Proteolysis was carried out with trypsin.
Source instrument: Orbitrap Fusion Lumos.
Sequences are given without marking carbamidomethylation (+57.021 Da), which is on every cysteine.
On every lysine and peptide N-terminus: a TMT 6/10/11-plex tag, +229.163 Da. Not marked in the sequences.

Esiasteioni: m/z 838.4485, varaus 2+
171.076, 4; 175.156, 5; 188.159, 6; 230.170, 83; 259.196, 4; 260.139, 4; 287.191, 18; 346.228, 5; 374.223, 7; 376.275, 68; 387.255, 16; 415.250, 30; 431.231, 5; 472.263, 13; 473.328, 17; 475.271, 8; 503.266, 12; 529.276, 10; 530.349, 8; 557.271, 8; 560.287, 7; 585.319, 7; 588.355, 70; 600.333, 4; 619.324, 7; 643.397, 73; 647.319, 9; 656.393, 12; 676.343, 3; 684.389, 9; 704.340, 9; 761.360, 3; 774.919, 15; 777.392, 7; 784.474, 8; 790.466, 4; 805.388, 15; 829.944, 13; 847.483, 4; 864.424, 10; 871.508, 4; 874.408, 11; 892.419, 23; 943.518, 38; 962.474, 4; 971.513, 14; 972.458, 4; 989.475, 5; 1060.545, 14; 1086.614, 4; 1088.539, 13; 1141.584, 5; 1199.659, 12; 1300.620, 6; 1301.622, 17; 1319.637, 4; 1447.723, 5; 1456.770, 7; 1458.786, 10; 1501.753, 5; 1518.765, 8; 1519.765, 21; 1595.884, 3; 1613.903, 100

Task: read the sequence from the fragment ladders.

A neutral mass of 1674.882 Da follows from the precursor at m/z 838.4485 with charge 2+.

The y series goes from the C-terminus, and its starting value is water plus a proton (19.018):
y1 376.275: +357.257 = K(+229.16)
y3 588.355: +212.080 = a gap that could be D + P
y5 784.474: +196.119 = a gap that could be P + V
y6 871.508: +87.034 = S
The whole peptide (MH+) lies 804.38 above the last y ion, matching a gap, not read here

From a start of one proton (1.007), the b ions read from the N-terminal end:
b1 287.191: +286.184 = G with the terminal +229.16
b2 374.223: +87.032 = S
b3 503.266: +129.043 = E
b4 560.287: +57.021 = G
b5 647.319: +87.032 = S
b6 704.340: +57.021 = G
b7 805.388: +101.048 = T
b8 892.419: +87.031 = S
b9 989.475: +97.056 = P
b10 1088.539: +99.064 = V
b12 1300.620: +212.081 = a gap that could be D + P
From the end of the b ladder to the whole peptide (MH+, less water): 357.26 = K(+229.16)

So far the sequence reads GSEGSGTSPV[gap 212.081]K, with masses in place of the unread parts.

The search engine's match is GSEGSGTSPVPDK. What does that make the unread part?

212.081: PD, 212.080 by calculation
The peptide's calculated mass is 1674.883 Da.

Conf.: 99%
Fragment annotation:
mz,ion
230.170,intact tag
588.355,y3
376.275,y1
892.419,b8
287.191,b1
805.388,b7
1060.545,a10
1088.539,b10
503.266,b3
874.408,b8-H2O
864.424,a8
647.319,b5
704.340,b6
784.474,y5
475.271,a3
777.392,a7
560.287,b4
374.223,b2
619.324,a5
1300.620,b12
346.228,a2
989.475,b9
259.196,a1
871.508,y6
676.343,a6